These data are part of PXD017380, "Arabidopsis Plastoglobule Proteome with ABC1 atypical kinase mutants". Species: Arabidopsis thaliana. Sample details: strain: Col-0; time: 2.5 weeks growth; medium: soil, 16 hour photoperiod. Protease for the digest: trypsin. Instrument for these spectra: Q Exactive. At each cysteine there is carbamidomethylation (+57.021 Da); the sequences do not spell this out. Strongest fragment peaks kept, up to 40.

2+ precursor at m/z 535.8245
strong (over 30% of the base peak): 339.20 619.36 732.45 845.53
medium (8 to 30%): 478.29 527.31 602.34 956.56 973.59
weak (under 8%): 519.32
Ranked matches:
1. PQIIPSIFR (prob. 0.99)
PTMs: none; Theoretical neutral mass: 1069.6284 Da; Error: +5.6 ppm; Matched intensity: 88%; Backbone bonds with an ion: 4 of 8; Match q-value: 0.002; Observed mass: 1069.634 Da
Fragment ions:
- 619.36: y5
- 732.45: y6
- 845.53: y7
- 973.59: y8
- 602.34: y5-NH3
- 956.56: y8-NH3
- 478.29: y8-H2O++
- 527.31: precursor-NH3++